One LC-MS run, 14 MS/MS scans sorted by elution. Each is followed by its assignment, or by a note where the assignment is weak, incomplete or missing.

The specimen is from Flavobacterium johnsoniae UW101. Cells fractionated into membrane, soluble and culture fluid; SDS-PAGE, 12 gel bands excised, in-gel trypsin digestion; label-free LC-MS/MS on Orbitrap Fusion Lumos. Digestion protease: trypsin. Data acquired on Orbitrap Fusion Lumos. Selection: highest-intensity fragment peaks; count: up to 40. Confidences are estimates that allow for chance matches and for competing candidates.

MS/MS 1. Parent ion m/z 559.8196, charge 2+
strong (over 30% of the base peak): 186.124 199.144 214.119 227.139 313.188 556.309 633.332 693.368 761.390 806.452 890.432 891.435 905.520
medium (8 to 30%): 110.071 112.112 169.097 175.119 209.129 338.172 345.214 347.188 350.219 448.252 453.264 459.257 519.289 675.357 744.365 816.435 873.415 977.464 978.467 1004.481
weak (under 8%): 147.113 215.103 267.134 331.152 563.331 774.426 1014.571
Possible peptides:
  NVVIHPNPTK, 99%
Modified residues: none
Elemental formula: C50H83N15O14
Matched intensity: 63%
Bonds covered: 7 of 9
Fragment annotation: 110.07 = imm(H); 147.11 = y1; 186.12 = a2; 199.14 = internal VV; 214.12 = b2; 313.19 = b3; 345.21 = y3; 347.19 = y6++; 350.22 = internal VIH; 453.26 = y8++; 459.26 = y4; 556.31 = y5; 563.33 = b5; 675.36 = y6-H2O; 693.37 = y6; 774.43 = b7; 806.45 = y7; 905.52 = y8

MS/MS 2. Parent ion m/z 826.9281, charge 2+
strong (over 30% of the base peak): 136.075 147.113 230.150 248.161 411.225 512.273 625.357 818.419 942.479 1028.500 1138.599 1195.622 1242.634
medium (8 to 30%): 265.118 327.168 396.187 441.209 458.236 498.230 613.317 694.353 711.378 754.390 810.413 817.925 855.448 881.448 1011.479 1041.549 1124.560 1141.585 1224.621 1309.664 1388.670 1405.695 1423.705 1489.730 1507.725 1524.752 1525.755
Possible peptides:
  KTNNGPVSTELTYTK, 99%
Modified residues: none
Elemental formula: C71H117N19O26
Matched intensity: 96%
Bonds covered: 13 of 14
Fragment annotation: 136.08 = imm(Y); 147.11 = y1; 230.15 = b2; 248.16 = y2; 265.12 = internal TY; 327.17 = b3-NH3; 411.23 = y3; 441.21 = b4-NH3; 458.24 = b4; 498.23 = b5-NH3; 512.27 = y4; 625.36 = y5; 694.35 = b7-NH3; 711.38 = b7; 817.93 = parent-H2O++; 818.42 = parent-NH3++; 855.45 = y7; 881.45 = b9-H2O; 942.48 = y8; 1011.48 = b10-NH3; 1028.50 = b10; 1041.55 = y9; 1124.56 = b11-NH3; 1138.60 = y10; 1141.59 = b11; 1195.62 = y11; 1224.62 = b12-H2O; 1242.63 = b12; 1309.66 = y12; 1388.67 = b13-NH3; 1405.70 = b13; 1423.71 = y13; 1489.73 = b14-NH3; 1507.73 = y14-NH3; 1524.75 = y14; 1525.76 = y14 13C

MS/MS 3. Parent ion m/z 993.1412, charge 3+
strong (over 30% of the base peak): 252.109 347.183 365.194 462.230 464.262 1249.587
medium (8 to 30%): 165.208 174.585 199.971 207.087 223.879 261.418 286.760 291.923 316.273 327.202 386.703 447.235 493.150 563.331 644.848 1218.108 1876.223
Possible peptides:
  HNLVVVEDC[Carbamidomethyl]AQSHGAINNQQSTINNSK, 60%
  another sequence or form, 40%
Fragment annotation: 174.59 = b3-NH3++; 252.11 = b2; 327.20 = internal NLV; 347.18 = b3-H2O; 365.19 = b3; 447.24 = b4-NH3; 462.23 = y4; 464.26 = b4; 563.33 = b5; 1249.59 = b23-H2O++

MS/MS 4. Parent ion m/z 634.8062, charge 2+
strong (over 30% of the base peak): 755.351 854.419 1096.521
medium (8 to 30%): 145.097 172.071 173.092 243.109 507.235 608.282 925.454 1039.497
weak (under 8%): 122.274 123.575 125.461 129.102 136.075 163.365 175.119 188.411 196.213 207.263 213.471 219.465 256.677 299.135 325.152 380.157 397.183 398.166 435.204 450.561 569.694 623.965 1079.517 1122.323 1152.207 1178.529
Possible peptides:
  TAGNAVFTNSMR, 99%
Modified residues: none
Elemental formula: C52H85N17O18S
Matched intensity: 76%
Bonds covered: 8 of 11
Fragment annotation: 145.10 = a2; 172.07 = internal GN; 173.09 = b2; 175.12 = y1; 243.11 = internal AGN; 397.18 = b5-H2O; 398.17 = b5-NH3; 507.24 = y4; 608.28 = y5; 755.35 = y6; 854.42 = y7; 925.45 = y8; 1039.50 = y9; 1096.52 = y10

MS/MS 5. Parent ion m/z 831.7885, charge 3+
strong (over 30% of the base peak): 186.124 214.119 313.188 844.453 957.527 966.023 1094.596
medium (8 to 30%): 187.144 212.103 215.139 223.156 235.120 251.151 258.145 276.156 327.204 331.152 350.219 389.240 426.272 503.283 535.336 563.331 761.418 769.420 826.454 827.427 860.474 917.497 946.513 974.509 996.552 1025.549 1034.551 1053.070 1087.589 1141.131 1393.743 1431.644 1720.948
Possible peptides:
  NVVIHPNPTKGELHIQNVNLEK, 99%
Modified residues: none
Elemental formula: C110H181N33O33
Matched intensity: 78%
Bonds covered: 14 of 21
Fragment annotation: 186.12 = a2; 212.10 = internal PN; 214.12 = b2; 223.16 = internal IH-CO; 235.12 = internal HP; 251.15 = internal IH; 258.15 = y2-H2O; 276.16 = y2; 313.19 = b3; 327.20 = internal PTK; 350.22 = internal VIH; 389.24 = y3; 426.27 = b4; 503.28 = y4; 535.34 = a5; 563.33 = b5; 761.42 = y13++; 827.43 = y7-NH3; 844.45 = y7; 860.47 = y15++; 917.50 = y16++; 946.51 = b17++; 966.02 = y17++; 1025.55 = y18-H2O++; 1034.55 = y18++; 1053.07 = b19++; 1094.60 = y9; 1393.74 = y12

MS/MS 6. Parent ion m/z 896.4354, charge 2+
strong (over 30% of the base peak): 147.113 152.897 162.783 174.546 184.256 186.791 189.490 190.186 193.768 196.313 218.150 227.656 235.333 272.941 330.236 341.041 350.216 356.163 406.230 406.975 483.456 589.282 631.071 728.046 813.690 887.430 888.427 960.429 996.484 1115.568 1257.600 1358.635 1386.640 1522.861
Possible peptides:
  RYGFISTGNFNESTAK, 90%
Modified residues: none
Elemental formula: C79H118N22O26
Matched intensity: 27%
Bonds covered: 5 of 15
Fragment annotation: 147.11 = y1; 218.15 = y2; 406.23 = y4; 887.43 = parent-H2O++; 996.48 = b9; 1257.60 = b11; 1386.64 = b12

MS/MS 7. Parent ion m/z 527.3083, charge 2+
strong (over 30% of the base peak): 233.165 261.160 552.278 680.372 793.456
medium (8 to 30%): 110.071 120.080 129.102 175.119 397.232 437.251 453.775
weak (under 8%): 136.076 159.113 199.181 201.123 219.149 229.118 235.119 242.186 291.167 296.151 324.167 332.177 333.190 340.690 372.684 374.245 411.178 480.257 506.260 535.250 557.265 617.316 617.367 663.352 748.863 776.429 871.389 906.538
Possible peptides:
  FIIKDYVR, 99%
Modified residues: none
Elemental formula: C51H80N12O12
Matched intensity: 87%
Bonds covered: 6 of 7
Fragment annotation: 120.08 = imm(F); 136.08 = imm(Y); 175.12 = y1; 233.17 = a2; 242.19 = internal IK; 261.16 = b2; 332.18 = y5-NH3++; 340.69 = y5++; 374.25 = b3; 397.23 = y6++; 437.25 = y3; 453.78 = y7++; 506.26 = internal KDYV; 535.25 = y4-NH3; 552.28 = y4; 617.37 = b5; 663.35 = y5-NH3; 680.37 = y5; 776.43 = y6-NH3; 793.46 = y6; 906.54 = y7
Probable co-eluting peptide: VSHWPHFVEIDQAHESGK (4+, m/z 526.51): 291.17 = y3; 324.17 = b3; 557.27 = y5; 871.39 = y8

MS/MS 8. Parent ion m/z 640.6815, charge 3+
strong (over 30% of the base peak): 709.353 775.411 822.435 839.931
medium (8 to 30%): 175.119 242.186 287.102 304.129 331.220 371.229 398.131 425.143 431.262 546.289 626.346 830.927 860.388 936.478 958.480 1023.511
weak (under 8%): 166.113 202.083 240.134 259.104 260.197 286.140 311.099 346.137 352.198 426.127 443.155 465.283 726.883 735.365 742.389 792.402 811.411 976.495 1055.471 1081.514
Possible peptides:
  LKEPSNPVFVYSLDRR, 90%
Modified residues: none
Elemental formula: C87H138N24O25
Matched intensity: 44%
Bonds covered: 6 of 15
Fragment annotation: 166.11 = y2++; 175.12 = y1; 202.08 = internal SN; 242.19 = b2; 331.22 = y2; 371.23 = b3; 626.35 = y10++; 726.88 = y12++; 775.41 = y13++; 792.40 = y6-NH3; 830.93 = y14-H2O++; 839.93 = y14++

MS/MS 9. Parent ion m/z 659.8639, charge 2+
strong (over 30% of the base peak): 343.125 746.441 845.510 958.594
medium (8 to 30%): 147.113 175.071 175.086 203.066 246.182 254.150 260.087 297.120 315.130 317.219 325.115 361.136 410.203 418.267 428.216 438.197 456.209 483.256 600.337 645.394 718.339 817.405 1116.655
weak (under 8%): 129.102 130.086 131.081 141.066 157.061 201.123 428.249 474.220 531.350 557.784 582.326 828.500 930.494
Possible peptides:
  SDGTLVTNLTAVK, 99%
Modified residues: none
Elemental formula: C56H99N15O21
Matched intensity: 71%
Bonds covered: 11 of 12
Fragment annotation: 129.10 = y1-H2O; 130.09 = y1-NH3; 147.11 = y1; 175.07 = a2; 201.12 = internal VT; 203.07 = b2; 246.18 = y2; 260.09 = b3; 317.22 = y3; 343.13 = b4-H2O; 361.14 = b4; 418.27 = y4; 428.25 = internal LVTN; 456.21 = b5-H2O; 474.22 = b5; 531.35 = y5; 645.39 = y6; 746.44 = y7; 845.51 = y8; 958.59 = y9; 1116.66 = y11

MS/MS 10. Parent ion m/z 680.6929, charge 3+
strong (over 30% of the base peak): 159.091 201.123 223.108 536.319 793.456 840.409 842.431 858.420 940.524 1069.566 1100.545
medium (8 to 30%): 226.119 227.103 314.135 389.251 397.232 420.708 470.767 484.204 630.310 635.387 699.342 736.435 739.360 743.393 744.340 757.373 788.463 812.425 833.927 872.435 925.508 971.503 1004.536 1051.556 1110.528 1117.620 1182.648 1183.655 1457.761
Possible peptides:
  DLKPESSTLEFGTVFNKK, 99%
Modified residues: none
Elemental formula: C92H146N22O30
Matched intensity: 73%
Bonds covered: 11 of 17
Fragment annotation: 201.12 = a2; 227.10 = internal PE; 314.14 = internal PES; 389.25 = y3; 397.23 = y7++; 420.71 = b8-H2O++; 470.77 = y8++; 536.32 = y4; 635.39 = y5; 736.44 = y6; 739.36 = b7-H2O; 757.37 = b7; 793.46 = y7; 833.93 = y15-NH3++; 840.41 = b8-H2O; 842.43 = y15++; 858.42 = b8; 940.52 = y8; 971.50 = b9; 1051.56 = y9-H2O; 1069.57 = y9; 1100.55 = b10; 1182.65 = y10; 1183.66 = y10 13C; 1457.76 = y13

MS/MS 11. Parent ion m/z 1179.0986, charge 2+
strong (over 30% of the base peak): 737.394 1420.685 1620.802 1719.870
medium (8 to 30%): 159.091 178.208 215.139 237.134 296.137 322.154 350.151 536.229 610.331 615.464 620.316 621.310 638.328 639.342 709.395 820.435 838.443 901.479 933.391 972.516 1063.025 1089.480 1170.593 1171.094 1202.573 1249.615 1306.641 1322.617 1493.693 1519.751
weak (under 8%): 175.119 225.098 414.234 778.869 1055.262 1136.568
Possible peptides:
  TLQASHVTVNGNYAYVSYITR, 99%
Modified residues: none
Elemental formula: C105H161N29O33
Matched intensity: 77%
Bonds covered: 12 of 20
Fragment annotation: 175.12 = y1; 215.14 = b2; 225.10 = internal SH; 237.13 = internal HV; 296.14 = internal ASH; 414.23 = b4; 610.33 = a6; 620.32 = b6-H2O; 638.33 = b6; 639.34 = y5; 709.40 = a7; 737.39 = b7; 820.44 = b8-H2O; 838.44 = b8; 901.48 = y7; 972.52 = y8; 1063.03 = y19-H2O++; 1170.59 = parent-NH3++; 1171.09 = parent-NH3++ 13C; 1249.62 = y10; 1306.64 = y11; 1420.69 = y12; 1519.75 = y13; 1620.80 = y14; 1719.87 = y15

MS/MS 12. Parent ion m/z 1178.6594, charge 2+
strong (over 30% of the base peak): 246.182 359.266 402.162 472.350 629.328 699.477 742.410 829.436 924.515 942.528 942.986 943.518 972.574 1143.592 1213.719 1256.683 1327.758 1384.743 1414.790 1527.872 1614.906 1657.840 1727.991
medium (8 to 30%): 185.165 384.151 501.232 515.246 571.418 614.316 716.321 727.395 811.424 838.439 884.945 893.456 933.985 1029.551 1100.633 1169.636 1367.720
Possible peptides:
  KVGNTELSISNLQSADQVLLVK, 99%
Modified residues: none
Elemental formula: C102H178N28O35
Matched intensity: 86%
Bonds covered: 13 of 21
Fragment annotation: 246.18 = y2; 359.27 = y3; 402.16 = internal GNTE; 472.35 = y4; 571.42 = y5; 629.33 = b6; 699.48 = y6; 742.41 = b7; 811.42 = b8-H2O; 829.44 = b8; 884.95 = b17-NH3++; 893.46 = b17++; 924.52 = b9-H2O; 933.99 = b18-H2O++; 942.53 = b9; 942.99 = b18++; 972.57 = y9; 1029.55 = b10; 1100.63 = y10; 1143.59 = b11; 1213.72 = y11; 1256.68 = b12; 1327.76 = y12; 1367.72 = b13-NH3; 1384.74 = b13; 1414.79 = y13; 1527.87 = y14; 1614.91 = y15; 1657.84 = b16; 1727.99 = y16

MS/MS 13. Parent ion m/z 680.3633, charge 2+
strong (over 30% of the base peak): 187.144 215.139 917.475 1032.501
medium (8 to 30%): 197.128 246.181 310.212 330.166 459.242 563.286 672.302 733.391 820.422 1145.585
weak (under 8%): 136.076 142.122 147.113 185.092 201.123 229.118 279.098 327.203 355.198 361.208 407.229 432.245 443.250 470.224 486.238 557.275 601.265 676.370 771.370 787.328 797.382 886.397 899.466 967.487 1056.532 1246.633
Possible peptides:
  ITIDPSGLMADVK, 99%
Modified residues: none
Elemental formula: C59H102N14O20S
Matched intensity: 82%
Bonds covered: 12 of 12
Fragment annotation: 147.11 = y1; 185.09 = internal PS; 187.14 = a2; 197.13 = b2-H2O; 201.12 = internal ID-CO; 215.14 = b2; 229.12 = internal ID; 246.18 = y2; 310.21 = b3-H2O; 330.17 = internal TID; 355.20 = internal PSGL; 361.21 = y3; 432.25 = y4; 443.25 = b4; 459.24 = y9++; 486.24 = internal PSGLM; 557.28 = internal PSGLMA; 563.29 = y5; 676.37 = y6; 733.39 = y7; 820.42 = y8; 899.47 = y9-H2O; 917.48 = y9; 1032.50 = y10; 1145.59 = y11; 1246.63 = y12

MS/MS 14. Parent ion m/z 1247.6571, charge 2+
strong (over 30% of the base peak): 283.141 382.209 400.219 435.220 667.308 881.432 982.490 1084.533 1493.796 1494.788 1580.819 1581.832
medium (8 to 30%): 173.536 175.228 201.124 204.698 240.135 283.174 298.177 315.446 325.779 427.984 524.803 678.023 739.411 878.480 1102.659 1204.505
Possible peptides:
  VAAGTVSNTISPSLLTTTLTMNSSK, 90%
Modified residues: none
Elemental formula: C105H184N28O39S
Matched intensity: 59%
Bonds covered: 7 of 24
Fragment annotation: 201.12 = internal TV; 298.18 = internal ISP; 382.21 = b5-H2O; 400.22 = b5; 435.22 = y4; 667.31 = y6; 881.43 = y8; 982.49 = y9; 1493.80 = y14; 1494.79 = y14 13C; 1580.82 = y15; 1581.83 = y15 13C